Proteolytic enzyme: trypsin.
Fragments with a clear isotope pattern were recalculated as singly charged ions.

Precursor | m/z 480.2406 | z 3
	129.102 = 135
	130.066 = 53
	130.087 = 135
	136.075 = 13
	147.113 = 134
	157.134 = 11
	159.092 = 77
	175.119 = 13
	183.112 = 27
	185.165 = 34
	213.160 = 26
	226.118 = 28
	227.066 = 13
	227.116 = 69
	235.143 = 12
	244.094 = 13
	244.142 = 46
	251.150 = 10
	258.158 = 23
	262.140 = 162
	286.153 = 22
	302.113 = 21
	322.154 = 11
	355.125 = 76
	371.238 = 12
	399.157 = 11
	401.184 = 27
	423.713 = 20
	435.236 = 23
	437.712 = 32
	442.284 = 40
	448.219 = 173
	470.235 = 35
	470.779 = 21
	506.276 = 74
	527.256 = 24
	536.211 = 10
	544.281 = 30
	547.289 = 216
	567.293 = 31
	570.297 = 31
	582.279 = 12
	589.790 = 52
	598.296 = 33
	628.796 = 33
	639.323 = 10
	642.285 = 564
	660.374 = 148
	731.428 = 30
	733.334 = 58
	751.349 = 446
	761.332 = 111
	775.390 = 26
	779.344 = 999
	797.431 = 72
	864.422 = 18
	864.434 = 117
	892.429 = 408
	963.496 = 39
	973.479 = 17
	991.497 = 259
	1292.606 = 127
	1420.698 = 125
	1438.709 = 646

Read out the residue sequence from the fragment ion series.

Converting the precursor at m/z 480.2406 (3+) to neutral mass gives 1437.700 Da.

The y ions, taken from the C-terminus, build up from water plus a proton (19.018):
y1 147.113: +128.095 = K
y2 262.140: +115.027 = D
y3 448.219: +186.079 = W
y4 547.289: +99.070 = V
y5 660.374: +113.085 = L/I
y6 797.431: +137.057 = H
Between the last y ion and the whole peptide (MH+): 641.28 = a gap, not read here

b ions, from the N-terminus, starting at a proton (1.007):
b2 244.142: +243.135 = a gap that could be D + K, or R + S
b4 470.235: +226.093 = a gap that could be E + P
b5 527.256: +57.021 = G
b6 642.285: +115.029 = D
b7 779.344: +137.059 = H
b8 892.429: +113.085 = L/I
b9 991.497: +99.068 = V
b11 1292.606: +301.109 = a gap that could be D + W
How far from the last b ion to MH+ minus water? 128.09 = K

Putting the steps together: <gap 243.135><gap 226.093>GDHLVWDK. This is not a full sequence. Leu and Ile weigh the same, so both are written L.

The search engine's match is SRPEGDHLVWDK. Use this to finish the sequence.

SR accounts for the 243.135 gap (calc. 243.133).
PE accounts for the 226.093 gap (calc. 226.095).
The peptide's calculated mass is 1437.700 Da.

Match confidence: 99%
Peak annotations:
mz,ion
129.102,y(1)-H2O+
130.087,y(1)-NH3+
147.113,y(1)+
159.092,Imm-W
185.165,internal LV-CO
213.160,internal LV
227.116,b(2)-NH3+
244.142,b(2)+
251.150,internal HL
262.140,y(2)+
286.153,internal VW
302.113,internal WD
401.184,internal VWD
437.712,b(8)-H2O++
448.219,y(3)+
470.235,b(4)+
527.256,b(5)+
536.211,internal PEGDH
547.289,y(4)+
598.296,y(10)++
642.285,b(6)+
660.374,y(5)+
751.349,a(7)+
761.332,b(7)-H2O+
779.344,b(7)+
797.431,y(6)+
864.434,a(8)+
892.429,b(8)+
963.496,a(9)+
973.479,b(9)-H2O+
991.497,b(9)+
1292.606,b(11)+
1438.709,p+